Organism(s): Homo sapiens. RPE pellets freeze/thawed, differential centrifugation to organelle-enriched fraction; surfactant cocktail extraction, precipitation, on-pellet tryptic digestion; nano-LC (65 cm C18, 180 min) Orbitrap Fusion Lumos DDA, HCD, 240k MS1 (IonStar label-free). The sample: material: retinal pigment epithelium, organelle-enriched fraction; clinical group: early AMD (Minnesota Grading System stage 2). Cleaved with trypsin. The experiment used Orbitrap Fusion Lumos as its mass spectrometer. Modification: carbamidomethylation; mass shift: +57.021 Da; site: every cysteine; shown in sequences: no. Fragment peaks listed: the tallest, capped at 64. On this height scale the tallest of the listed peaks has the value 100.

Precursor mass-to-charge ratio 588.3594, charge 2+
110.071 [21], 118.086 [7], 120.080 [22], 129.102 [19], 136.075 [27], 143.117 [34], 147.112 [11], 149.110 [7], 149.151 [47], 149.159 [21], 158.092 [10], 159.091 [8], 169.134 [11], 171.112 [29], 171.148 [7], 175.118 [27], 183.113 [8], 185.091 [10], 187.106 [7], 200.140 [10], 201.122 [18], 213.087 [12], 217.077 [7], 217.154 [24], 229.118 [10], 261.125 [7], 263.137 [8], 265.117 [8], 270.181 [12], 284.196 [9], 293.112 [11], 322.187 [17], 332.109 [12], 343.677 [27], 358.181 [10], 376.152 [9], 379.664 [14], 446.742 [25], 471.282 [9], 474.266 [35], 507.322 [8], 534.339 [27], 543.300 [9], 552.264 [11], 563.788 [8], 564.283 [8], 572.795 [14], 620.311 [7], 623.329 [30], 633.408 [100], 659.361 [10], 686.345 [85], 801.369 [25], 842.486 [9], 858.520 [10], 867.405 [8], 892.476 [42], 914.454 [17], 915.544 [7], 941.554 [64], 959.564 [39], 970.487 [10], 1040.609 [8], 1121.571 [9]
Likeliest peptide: VALLHVPAGTVV
Reliability: 99%
Mods: none
Theoretical neutral mass: 1174.7074 Da
Error: -2.7 ppm
Source protein: Patatin-like phospholipase domain-containing protein 7 (PNPLA7, Q6ZV29)
Species: Homo sapiens
Neutral mass: 1174.704 Da
Marked peaks: 633.41 (b6), 941.55 (b10-H2O), 959.56 (b10), 143.12 (a2), 171.11 (b2), 534.34 (b5), 217.15 (y2), 110.07 (immonium H), 858.52 (b9), 471.28 (b10-H2O++), 284.20 (b3), 118.09 (y1)